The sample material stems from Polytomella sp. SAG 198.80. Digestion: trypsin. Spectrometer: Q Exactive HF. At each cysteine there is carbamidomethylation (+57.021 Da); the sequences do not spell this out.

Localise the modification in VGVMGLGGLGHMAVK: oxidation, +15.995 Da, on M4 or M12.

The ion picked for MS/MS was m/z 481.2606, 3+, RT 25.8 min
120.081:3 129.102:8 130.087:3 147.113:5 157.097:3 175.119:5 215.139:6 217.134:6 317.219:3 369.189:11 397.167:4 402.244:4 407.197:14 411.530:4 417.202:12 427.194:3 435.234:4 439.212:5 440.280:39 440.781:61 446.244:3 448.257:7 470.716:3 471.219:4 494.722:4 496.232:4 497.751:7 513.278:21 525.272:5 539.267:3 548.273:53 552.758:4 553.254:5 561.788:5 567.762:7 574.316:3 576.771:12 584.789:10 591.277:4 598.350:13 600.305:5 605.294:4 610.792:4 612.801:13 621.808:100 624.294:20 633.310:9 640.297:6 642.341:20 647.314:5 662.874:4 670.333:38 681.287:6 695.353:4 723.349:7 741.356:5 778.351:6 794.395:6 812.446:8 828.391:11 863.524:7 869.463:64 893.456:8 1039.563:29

With the modification at M4, the peptide reads VGVM[Oxidation]GLGGLGHMAVK. The ion evidence from y6 at 642.341, y9 at 869.463 and y11 at 1039.563 matches a modified M4 and not a modification on M12.

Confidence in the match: 0.99
Assignments:
129.102 → a2
130.087 → y1-NH3
147.113 → y1
157.097 → b2
317.219 → y3
435.234 → y9++
448.257 → y4
642.341 → y6
812.446 → y8
869.463 → y9
1039.563 → y11